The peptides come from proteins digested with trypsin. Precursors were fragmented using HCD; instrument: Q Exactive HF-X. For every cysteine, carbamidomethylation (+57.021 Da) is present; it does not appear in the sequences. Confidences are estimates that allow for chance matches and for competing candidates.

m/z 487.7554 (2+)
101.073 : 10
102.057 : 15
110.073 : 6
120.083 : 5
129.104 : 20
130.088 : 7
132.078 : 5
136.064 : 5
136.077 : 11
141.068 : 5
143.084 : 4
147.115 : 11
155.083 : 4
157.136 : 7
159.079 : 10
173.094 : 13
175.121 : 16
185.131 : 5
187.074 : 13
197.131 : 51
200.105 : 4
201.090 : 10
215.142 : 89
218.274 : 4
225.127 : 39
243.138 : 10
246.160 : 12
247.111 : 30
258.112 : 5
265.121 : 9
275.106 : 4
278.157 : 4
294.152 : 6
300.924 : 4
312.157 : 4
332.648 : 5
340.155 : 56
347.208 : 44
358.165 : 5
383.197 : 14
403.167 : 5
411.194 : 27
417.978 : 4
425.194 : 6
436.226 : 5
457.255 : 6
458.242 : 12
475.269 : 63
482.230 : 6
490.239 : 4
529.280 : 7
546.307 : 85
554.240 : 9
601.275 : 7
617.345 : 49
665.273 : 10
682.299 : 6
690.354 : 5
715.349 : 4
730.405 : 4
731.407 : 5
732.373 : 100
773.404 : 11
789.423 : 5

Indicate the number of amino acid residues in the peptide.
Residues: 9.

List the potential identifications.
ELDAAQTAR, firm, 99%

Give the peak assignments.
mz,ion
101.073,imm(Q)
102.057,a1
143.084,internal AA
155.083,internal TA-18
159.079,internal DA-28
173.094,internal TA
175.121,y1
187.074,internal DA
200.105,internal AQ
215.142,a2
225.127,b2-18
243.138,b2
246.160,y2
258.112,internal DAA
340.155,b3-18
347.208,y3
358.165,b3
411.194,b4-18
457.255,y4-18
458.242,y4-17
475.269,y4
482.230,b5-18
529.280,y5-17
546.307,y5
617.345,y6
715.349,y7-17
732.373,y7

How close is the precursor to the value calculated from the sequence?
Compared with the calculated m/z (487.7487), the error amounts to +13.7 ppm.